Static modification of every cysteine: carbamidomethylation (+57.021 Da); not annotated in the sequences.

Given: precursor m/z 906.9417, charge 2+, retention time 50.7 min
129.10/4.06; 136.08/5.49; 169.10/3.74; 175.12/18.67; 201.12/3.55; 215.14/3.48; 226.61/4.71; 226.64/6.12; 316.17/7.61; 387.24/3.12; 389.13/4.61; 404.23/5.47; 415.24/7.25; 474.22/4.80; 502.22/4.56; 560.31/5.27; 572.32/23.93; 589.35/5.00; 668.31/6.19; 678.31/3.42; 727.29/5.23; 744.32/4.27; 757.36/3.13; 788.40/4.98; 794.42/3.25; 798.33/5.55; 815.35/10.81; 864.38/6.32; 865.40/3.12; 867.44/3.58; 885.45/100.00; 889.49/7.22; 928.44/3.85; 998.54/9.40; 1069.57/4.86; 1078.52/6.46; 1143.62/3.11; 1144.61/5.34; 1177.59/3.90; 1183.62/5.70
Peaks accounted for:
560.31: y5+
788.40: y7+
885.45: y8+
998.54: y9+
1069.57: y10+
1183.62: y11+
389.13: b4+
502.22: b5+
744.32: b7+
815.35: b8+
928.44: b9+
129.10: y1-H2O+
201.12: y2-NH3+
867.44: y8-H2O+
727.29: b7-NH3+
798.33: b8-NH3+
474.22: a5+
668.31: internal PPMVQD
Best match: ASDDLQNAIPPMVQDAK, very high
Elemental formula: C76H125N21O28S; Calculated monoisotopic mass: 1811.8724 Da; Precursor error: -1.9 ppm; Matched intensity: 58%; Bonds covered: 8 of 16; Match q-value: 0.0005; Protein match: Vinculin (PSYICH_LOCUS3225, A0A9P0G8R2); Position in protein: 679-695; Protein's organism: Psylliodes chrysocephalus; Neutral mass: 1811.869 Da; Order not shown by the fragments: A1-D4, P11-M12, V13-K17

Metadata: This sample is of Psylliodes chrysocephalus origin. Sample conditions: material: whole body, adult females (pool of 4). Digestion was done with trypsin. Setup: Q Exactive, HCD.